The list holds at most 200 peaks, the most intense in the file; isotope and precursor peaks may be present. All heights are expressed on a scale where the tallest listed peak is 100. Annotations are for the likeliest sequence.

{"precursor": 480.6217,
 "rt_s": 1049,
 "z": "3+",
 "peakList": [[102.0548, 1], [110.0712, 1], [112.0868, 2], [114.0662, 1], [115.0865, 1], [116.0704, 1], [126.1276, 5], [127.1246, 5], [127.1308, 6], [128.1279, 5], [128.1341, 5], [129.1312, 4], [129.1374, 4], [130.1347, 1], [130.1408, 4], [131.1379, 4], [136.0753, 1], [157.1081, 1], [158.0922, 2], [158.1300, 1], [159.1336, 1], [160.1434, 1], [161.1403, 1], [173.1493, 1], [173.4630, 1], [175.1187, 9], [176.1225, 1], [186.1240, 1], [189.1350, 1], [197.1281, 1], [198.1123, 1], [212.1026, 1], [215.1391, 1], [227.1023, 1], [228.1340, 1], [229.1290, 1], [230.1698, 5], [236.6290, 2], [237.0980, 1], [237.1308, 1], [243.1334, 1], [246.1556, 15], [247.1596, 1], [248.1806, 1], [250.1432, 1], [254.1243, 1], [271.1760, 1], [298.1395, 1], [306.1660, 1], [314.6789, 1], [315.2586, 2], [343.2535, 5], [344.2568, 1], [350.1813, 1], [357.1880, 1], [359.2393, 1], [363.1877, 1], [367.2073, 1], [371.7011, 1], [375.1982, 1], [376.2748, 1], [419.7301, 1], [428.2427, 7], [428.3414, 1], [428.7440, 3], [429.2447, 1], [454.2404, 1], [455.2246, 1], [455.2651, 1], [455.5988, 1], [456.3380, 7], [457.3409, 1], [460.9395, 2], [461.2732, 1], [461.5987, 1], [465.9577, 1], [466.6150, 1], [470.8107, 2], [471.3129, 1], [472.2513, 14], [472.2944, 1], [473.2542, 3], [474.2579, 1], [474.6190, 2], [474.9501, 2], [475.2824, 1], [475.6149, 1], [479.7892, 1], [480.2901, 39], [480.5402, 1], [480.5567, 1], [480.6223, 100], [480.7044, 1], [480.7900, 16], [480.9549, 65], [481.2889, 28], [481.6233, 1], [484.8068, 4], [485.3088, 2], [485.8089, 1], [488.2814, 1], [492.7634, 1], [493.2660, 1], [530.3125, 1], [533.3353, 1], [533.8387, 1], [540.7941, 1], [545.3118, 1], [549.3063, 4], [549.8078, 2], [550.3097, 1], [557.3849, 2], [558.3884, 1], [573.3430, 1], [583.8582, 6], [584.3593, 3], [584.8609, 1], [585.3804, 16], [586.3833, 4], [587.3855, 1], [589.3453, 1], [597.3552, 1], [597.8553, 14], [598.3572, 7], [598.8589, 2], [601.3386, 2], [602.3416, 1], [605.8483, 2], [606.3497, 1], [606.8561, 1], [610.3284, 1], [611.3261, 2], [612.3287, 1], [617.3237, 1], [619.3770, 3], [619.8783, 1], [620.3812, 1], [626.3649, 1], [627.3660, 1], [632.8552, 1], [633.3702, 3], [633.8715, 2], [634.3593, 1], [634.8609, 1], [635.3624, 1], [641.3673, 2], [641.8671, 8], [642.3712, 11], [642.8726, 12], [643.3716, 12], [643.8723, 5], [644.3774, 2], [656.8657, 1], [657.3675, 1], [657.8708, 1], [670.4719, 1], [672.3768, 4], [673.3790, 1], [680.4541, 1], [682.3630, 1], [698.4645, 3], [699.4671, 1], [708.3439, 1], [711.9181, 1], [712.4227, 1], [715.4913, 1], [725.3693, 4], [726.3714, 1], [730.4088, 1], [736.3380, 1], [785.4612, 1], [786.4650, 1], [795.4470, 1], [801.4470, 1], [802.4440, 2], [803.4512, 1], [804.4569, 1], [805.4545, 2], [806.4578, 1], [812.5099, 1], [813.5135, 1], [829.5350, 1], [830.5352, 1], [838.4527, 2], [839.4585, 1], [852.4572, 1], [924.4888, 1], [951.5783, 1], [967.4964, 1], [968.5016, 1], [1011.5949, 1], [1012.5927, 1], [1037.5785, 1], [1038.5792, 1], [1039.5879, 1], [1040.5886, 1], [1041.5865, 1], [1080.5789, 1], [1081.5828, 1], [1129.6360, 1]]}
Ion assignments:
175.1187 → y1 +R
246.1556 → y2 +A
375.1982 → y3 +E
472.2513 → y4 +P
236.6290 → y4²⁺
314.6789 → y5²⁺ +R
371.7011 → y6²⁺ +N
428.2427 → y7²⁺ +L
492.7634 → y8²⁺ +E
549.3063 → y9²⁺ +L
343.2535 → b1 +(tmt)-I
456.3380 → b2 +L
585.3804 → b3 +E
698.4645 → b4 +L
812.5099 → b5 +N
484.8068 → b6²⁺ +R
533.3353 → b7²⁺ +P
597.8553 → b8²⁺ +E
633.3702 → b9²⁺ +A
157.1081 → y1-H2O
158.0922 → y1-NH3
229.1290 → y2-NH3
357.1880 → y3-H2O
454.2404 → y4-H2O
455.2246 → y4-NH3
611.3261 → y5-NH3
306.1660 → y5-NH3²⁺
725.3693 → y6-NH3
363.1877 → y6-NH3²⁺
838.4527 → y7-NH3
419.7301 → y7-NH3²⁺
967.4964 → y8-NH3
1080.5789 → y9-NH3
540.7941 → y9-NH3²⁺
680.4541 → b4-H2O
951.5783 → b6-NH3
589.3453 → b8-NH3²⁺
315.2586 → a1
428.3414 → a2
557.3849 → a3
670.4719 → a4
474.6190 → parent-H2O³⁺
474.9501 → parent-NH3³⁺
480.6223 → parent³⁺
215.1391 → int(LE-CO)
227.1023 → int(PE)
228.1340 → int(LN)
243.1334 → int(LE)
298.1395 → int(PEA)
481.2889 → int(LNRP)
102.0548 → E immonium
112.0868 → R-NH3 immonium
230.1698 → whole tag
126.1276 → reporter ion
127.1246 → reporter ion
127.1308 → reporter ion
128.1279 → reporter ion
128.1341 → reporter ion
129.1312 → reporter ion
129.1374 → reporter ion
130.1347 → reporter ion
130.1408 → reporter ion
131.1379 → reporter ion
176.1225 → y1 isotope
237.1308 → y4²⁺ isotope
247.1596 → y2 isotope
344.2568 → b1 isotope
428.7440 → y7²⁺ isotope
429.2447 → y7²⁺ 2nd isotope
457.3409 → b2 isotope
473.2542 → y4 isotope
474.2579 → y4 2nd isotope
475.2824 → parent-NH3³⁺ isotope
475.6149 → parent-NH3³⁺ 2nd isotope
480.9549 → parent³⁺ isotope
485.3088 → b6²⁺ isotope
485.8089 → b6²⁺ 2nd isotope
493.2660 → y8²⁺ isotope
533.8387 → b7²⁺ isotope
549.8078 → y9²⁺ isotope
550.3097 → y9²⁺ 2nd isotope
558.3884 → a3 isotope
586.3833 → b3 isotope
587.3855 → b3 2nd isotope
598.3572 → b8²⁺ isotope
598.8589 → b8²⁺ 2nd isotope
612.3287 → y5-NH3 isotope
633.8715 → b9²⁺ isotope
699.4671 → b4 isotope
726.3714 → y6-NH3 isotope
813.5135 → b5 isotope
839.4585 → y7-NH3 isotope
968.5016 → y8-NH3 isotope
1081.5828 → y9-NH3 isotope
Candidate peptides:
1. (tmt)-ILELNRPEAR - 0.99
Modifications: a TMT 6/10/11-plex tag on the N-terminus
Formula: C60[13C]4H111N18[15N]O18
Intensity explained: 68%
Backbone bonds with an ion: 9 of 9
Precursor neutral mass: 1438.843 Da

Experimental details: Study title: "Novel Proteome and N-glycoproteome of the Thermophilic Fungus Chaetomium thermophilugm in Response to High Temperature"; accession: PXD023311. The sample is from Thermochaetoides thermophila. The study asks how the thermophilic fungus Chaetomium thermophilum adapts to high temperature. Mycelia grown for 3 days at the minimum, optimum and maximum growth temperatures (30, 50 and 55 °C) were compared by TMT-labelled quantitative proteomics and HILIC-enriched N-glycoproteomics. Conditions of this sample: strain: CGMCC 3.17990; material: mycelium; medium: CCM medium; time: 3 days growth; temperature: 30, 50 and 55 °C mixed in one TMT set; fraction: 12. The protease here was trypsin. Note that the data were acquired on Q Exactive Plus with HCD fragmentation.